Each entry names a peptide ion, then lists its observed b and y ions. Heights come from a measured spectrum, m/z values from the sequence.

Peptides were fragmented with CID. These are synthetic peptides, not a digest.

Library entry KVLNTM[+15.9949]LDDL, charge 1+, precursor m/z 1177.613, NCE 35
455.298	2	b(4)
556.345	7	b(5)
622.275	7	y(5)
703.381	7	b(6)
723.323	5	y(6)
816.465	16	b(7)
837.366	6	y(7)
931.492	63	b(8)
950.450	13	y(8)
1046.519	100	b(9)
1049.518	10	y(9)

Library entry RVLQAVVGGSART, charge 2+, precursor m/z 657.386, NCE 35
256.177	1	b(2)
347.204	2	y(3)
369.261	3	b(3)
412.261	7	b(8)^2
491.257	3	y(5)
497.319	7	b(4)
548.279	10	y(6)
568.357	9	b(5)
597.857	100	b(12)^2
647.347	6	y(7)
667.425	16	b(6)
746.416	8	y(8)
766.493	30	b(7)
817.453	9	y(9)
823.515	8	b(8)
880.536	8	b(9)
945.511	7	y(10)
967.568	7	b(10)
1038.605	15	b(11)
1058.595	14	y(11)
1157.664	13	y(12)

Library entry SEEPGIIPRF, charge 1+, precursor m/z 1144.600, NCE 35
419.240	4	y(3)
532.324	1	y(4)
613.283	2	b(6)
726.367	3	b(7)
799.482	100	y(7)
928.525	31	y(8)
979.521	6	b(9)

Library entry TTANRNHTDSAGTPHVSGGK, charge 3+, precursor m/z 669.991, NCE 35
341.188	4	y(7)^2
348.188	12	y(4)
391.711	2	y(8)^2
398.196	5	b(7)^2
447.256	7	y(5)
448.720	14	b(8)^2
455.741	2	y(10)^2
499.257	3	y(11)^2
506.234	24	b(9)^2
544.284	1	b(5)
549.750	15	b(10)^2
556.770	2	y(12)^2
584.315	2	y(6)
585.268	14	b(11)^2
607.294	6	y(13)^2
613.779	12	b(12)^2
658.327	100	b(6)
664.303	30	b(13)^2
681.368	29	y(7)
732.845	2	y(15)^2
781.359	10	b(15)^2
782.416	6	y(8)
795.386	9	b(7)
810.896	1	y(16)^2
830.893	13	b(16)^2
839.437	30	y(9)
867.917	4	y(17)^2
874.409	4	b(17)^2
903.435	11	y(18)^2
910.474	8	y(10)
931.430	5	b(19)^2
997.506	16	y(11)
1011.460	4	b(9)
1112.533	13	y(12)
1213.581	4	y(13)

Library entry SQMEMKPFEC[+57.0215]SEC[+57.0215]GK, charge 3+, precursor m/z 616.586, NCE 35
216.098	9	b(2)
347.138	3	b(3)
476.181	2	b(4)
557.221	2	y(9)^2
580.240	2	y(5)
607.221	4	b(5)
686.788	10	y(11)^2
740.270	3	y(6)
742.796	4	b(12)^2
751.310	19	y(12)^2
816.830	100	y(13)^2
1113.434	1	y(9)

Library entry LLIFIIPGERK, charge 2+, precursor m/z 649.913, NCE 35
227.175	12	b(2)
303.214	5	y(2)
340.259	10	b(3)
406.753	1	y(7)^2
480.287	21	y(8)^2
487.328	30	b(4)
489.278	3	y(4)
536.829	49	y(9)^2
576.861	2	b(10)^2
586.331	100	y(5)
593.371	8	y(10)^2
600.412	43	b(5)
699.415	54	y(6)
713.496	17	b(6)
810.549	2	b(7)
812.499	31	y(7)
959.567	37	y(8)
996.613	4	b(9)
1072.651	11	y(9)
1152.714	5	b(10)

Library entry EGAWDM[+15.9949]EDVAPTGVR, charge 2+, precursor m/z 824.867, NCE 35
274.187	1	y(2)
331.209	3	y(3)
444.188	1	b(4)
529.309	100	y(5)
559.215	4	b(5)
600.346	69	y(6)
603.277	6	y(11)^2
696.317	13	y(12)^2
699.415	13	y(7)
706.250	6	b(6)
731.835	5	y(13)^2
760.346	6	y(14)^2
814.442	8	y(8)
835.293	1	b(7)
943.484	9	y(9)
950.320	6	b(8)
1049.388	16	b(9)
1090.520	13	y(10)
1120.425	25	b(10)
1205.547	17	y(11)
1318.526	2	b(12)
1391.626	1	y(12)
1474.615	5	b(14)

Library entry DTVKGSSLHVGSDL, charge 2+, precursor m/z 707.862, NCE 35
217.082	2	b(2)
247.129	3	y(2)
316.150	4	b(3)
334.161	2	y(3)
391.182	5	y(4)
414.217	2	y(8)^2
444.245	4	b(4)
457.733	2	y(9)^2
463.241	46	b(9)^2
486.243	2	y(10)^2
490.251	25	y(5)
501.267	4	b(5)
512.775	31	b(10)^2
541.285	21	b(11)^2
550.291	34	y(11)^2
584.801	95	b(12)^2
588.299	10	b(6)
599.825	24	y(12)^2
627.310	34	y(6)
642.315	100	b(13)^2
650.349	44	y(13)^2
675.331	21	b(7)
740.394	9	y(7)
788.415	13	b(8)
827.426	10	y(8)
914.458	13	y(9)
925.474	40	b(9)
971.479	88	y(10)
1024.542	20	b(10)
1081.564	5	b(11)
1099.574	23	y(11)
1168.596	3	b(12)
1198.643	2	y(12)

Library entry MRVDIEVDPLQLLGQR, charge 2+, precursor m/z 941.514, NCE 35
502.244	14	b(4)
615.328	2	b(5)
744.371	7	b(6)
827.510	1	y(7)
843.439	3	b(7)
924.562	100	y(8)
958.466	74	b(8)
1039.589	4	y(9)
1138.658	4	y(10)
1267.700	3	y(11)
1296.662	1	b(11)
1380.785	12	y(12)
1409.746	1	b(12)
1495.812	1	y(13)
1522.830	1	b(13)
1594.880	1	y(14)
1707.910	1	b(15)